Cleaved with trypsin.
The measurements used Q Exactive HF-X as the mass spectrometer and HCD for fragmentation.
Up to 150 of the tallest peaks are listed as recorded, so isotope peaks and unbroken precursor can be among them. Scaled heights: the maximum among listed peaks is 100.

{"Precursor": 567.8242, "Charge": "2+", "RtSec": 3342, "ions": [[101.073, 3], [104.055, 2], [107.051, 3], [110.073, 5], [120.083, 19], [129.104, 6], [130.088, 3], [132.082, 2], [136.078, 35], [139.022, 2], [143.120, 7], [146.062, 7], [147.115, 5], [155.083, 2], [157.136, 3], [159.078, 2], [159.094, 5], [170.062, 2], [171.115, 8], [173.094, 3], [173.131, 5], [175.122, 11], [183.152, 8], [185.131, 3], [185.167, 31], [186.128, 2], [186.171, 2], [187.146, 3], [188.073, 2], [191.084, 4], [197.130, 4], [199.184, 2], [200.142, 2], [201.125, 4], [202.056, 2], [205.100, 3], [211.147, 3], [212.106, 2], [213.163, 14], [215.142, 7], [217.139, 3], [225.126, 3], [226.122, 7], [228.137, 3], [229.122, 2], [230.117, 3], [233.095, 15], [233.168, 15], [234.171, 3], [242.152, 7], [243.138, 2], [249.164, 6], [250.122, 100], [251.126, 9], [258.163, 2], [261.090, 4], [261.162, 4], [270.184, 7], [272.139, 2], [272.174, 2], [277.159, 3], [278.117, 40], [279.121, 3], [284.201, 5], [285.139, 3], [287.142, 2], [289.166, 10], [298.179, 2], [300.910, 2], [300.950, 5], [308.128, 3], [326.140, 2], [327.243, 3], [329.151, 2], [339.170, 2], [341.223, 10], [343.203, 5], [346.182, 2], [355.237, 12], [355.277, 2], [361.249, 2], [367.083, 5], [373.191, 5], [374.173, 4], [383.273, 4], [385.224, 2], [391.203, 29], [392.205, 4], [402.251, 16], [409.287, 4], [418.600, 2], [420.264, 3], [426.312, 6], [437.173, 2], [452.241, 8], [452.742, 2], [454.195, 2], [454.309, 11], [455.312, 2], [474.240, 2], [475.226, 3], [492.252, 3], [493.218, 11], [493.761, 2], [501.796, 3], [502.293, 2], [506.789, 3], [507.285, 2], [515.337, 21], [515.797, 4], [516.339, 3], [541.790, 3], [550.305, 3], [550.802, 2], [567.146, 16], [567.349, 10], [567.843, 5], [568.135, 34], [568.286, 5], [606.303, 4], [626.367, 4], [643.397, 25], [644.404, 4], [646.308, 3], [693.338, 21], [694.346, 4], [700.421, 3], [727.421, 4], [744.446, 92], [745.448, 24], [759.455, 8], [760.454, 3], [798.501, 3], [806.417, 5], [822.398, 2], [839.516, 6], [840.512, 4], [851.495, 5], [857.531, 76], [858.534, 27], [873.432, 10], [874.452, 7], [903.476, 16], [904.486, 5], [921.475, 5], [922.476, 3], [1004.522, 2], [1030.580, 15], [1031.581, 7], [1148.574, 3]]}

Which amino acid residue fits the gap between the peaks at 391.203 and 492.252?
The match is threonine (T): gap 101.049, residue mass 101.048.

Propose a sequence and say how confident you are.
1. NYLTQLLNR: 99%

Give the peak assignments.
101.073 immonium Q, 136.078 immonium Y, 175.122 y1+, 187.146 internal-LT-CO, 197.130 internal-LT-H2O, 200.142 internal-LN-CO, 212.106 internal-TQ-H2O, 215.142 internal-LT, 228.137 internal-LN, 230.117 internal-TQ, 242.152 internal-QL, 249.164 internal-YL-CO, 250.122 a2+, 251.126 a2+ isotope, 261.090 b2-NH3+, 272.139 y2-NH3+, 277.159 internal-YL, 278.117 b2+, 279.121 b2+ isotope, 289.166 y2+, 341.223 internal-LLN, 343.203 internal-LTQ, 355.237 internal-QLL, 373.191 b3-H2O+, 374.173 b3-NH3+, 385.224 y3-NH3+, 391.203 b3+, 392.205 b3+ isotope, 402.251 y3+, 420.264 y7-H2O++, 474.240 b4-H2O+, 475.226 b4-NH3+, 492.252 b4+, 501.796 y8-H2O++, 502.293 y8-H2O++ isotope, 515.337 y4+, 516.339 y4+ isotope, 626.367 y5-NH3+, 643.397 y5+, 644.404 y5+ isotope, 727.421 y6-NH3+, 744.446 y6+, 745.448 y6+ isotope, 839.516 y7-H2O+, 840.512 y7-H2O+ isotope, 857.531 y7+, 858.534 y7+ isotope